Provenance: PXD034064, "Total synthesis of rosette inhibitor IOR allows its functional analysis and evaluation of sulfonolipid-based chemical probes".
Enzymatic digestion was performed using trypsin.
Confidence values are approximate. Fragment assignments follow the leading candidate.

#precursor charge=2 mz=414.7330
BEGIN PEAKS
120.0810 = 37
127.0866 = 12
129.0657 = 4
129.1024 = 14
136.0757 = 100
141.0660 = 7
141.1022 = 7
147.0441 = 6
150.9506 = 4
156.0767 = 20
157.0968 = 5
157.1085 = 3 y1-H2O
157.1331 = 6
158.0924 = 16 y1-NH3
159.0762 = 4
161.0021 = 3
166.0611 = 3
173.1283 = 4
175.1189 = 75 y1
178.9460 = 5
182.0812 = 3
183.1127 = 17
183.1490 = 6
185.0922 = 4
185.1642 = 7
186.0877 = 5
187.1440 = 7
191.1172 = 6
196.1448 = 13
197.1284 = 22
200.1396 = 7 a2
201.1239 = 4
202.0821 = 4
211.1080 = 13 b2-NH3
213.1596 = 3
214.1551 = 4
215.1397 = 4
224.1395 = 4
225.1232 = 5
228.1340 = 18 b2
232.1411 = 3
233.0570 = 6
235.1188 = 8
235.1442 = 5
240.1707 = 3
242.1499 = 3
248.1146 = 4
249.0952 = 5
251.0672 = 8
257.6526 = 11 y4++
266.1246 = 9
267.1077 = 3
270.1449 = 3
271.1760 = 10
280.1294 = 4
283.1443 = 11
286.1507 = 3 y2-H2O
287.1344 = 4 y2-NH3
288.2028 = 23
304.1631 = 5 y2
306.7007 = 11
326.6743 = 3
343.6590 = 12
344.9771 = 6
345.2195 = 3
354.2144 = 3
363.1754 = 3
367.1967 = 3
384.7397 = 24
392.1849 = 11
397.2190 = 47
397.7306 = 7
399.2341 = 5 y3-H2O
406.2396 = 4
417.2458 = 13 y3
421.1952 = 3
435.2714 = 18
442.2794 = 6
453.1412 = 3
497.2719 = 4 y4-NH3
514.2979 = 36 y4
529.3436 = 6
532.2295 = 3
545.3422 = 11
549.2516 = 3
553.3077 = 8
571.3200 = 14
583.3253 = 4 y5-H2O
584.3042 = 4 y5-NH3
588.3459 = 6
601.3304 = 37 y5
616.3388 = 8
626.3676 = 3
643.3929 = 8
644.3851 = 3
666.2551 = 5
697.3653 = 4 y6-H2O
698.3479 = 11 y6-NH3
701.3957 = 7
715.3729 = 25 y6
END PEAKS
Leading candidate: LNSPIER 0.99
Mods: none
Formula: C35H61N11O12
Theoretical neutral mass: 827.4501 Da
Precursor mass error: +1.6 ppm
Bonds covered: 6 of 6
Taxon: Salpingoeca rosetta
Precursor neutral mass: 827.451 Da
Order not fixed by the main ion series: none